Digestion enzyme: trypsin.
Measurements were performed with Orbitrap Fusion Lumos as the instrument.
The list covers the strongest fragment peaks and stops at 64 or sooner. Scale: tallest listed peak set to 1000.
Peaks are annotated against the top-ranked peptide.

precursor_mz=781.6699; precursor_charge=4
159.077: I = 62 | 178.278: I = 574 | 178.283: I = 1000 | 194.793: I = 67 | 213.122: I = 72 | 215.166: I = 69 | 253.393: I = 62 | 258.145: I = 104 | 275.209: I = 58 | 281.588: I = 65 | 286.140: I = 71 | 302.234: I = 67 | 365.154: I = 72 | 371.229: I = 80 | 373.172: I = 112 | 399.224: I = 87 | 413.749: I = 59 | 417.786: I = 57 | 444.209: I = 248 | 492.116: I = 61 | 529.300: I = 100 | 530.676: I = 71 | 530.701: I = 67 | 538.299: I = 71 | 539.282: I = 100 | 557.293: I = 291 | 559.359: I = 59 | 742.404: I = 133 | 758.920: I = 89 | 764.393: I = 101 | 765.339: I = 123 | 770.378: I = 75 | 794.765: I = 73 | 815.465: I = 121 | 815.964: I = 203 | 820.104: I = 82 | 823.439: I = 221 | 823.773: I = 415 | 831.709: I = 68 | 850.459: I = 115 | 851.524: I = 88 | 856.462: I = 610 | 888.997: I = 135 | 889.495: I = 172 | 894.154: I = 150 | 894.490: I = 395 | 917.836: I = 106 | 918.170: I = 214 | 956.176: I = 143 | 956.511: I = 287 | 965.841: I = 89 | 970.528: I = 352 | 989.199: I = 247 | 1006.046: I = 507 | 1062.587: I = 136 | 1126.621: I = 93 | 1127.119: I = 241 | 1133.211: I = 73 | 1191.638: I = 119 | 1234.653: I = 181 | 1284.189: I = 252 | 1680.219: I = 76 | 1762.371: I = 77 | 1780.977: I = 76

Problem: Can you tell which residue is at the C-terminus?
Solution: That is lysine (K).

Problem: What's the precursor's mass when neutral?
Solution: 3122.650 Da = 4 × (m/z − 1.00728).

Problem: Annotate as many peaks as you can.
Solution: 275.209 is y2 +KK; 758.920 is y13(2+); 815.465 is y14(2+) +L; 888.997 is y15(2+) +F; 970.528 is y16(2+) +Y; 1006.046 is y17(2+) +A; 1062.587 is y18(2+) +L; 1126.621 is y19(2+) +Q; 1234.653 is y21(2+) +SE; 823.439 is y21(3+); 1284.189 is y22(2+) +V; 856.462 is y22(3+); 894.154 is y23(3+) +I; 917.836 is y24(3+) +A; 956.176 is y25(3+) +D; 989.199 is y26(3+) +V; 159.077 is b2 +SA; 258.145 is b3 +V; 373.172 is b4 +D; 444.209 is b5 +A; 557.293 is b6 +I; 539.282 is b6-18; 529.300 is a6; 286.140 is int AVD; 371.229 is int AIVS; 399.224 is int VDAI; 815.964 is y14(2+) iso1; 823.773 is y21(3+) iso1; 889.495 is y15(2+) iso1; 894.490 is y23(3+) iso1; 918.170 is y24(3+) iso1; 956.511 is y25(3+) iso1; 1127.119 is y19(2+) iso1

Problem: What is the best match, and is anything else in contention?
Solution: SAVDAIVSEQLAYFLEENRDTATLLVKK
Conf.: 0.99

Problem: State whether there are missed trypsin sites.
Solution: 2 found, after R19 and K27.

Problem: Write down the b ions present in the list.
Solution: b2, b3, b4, b5 and b6.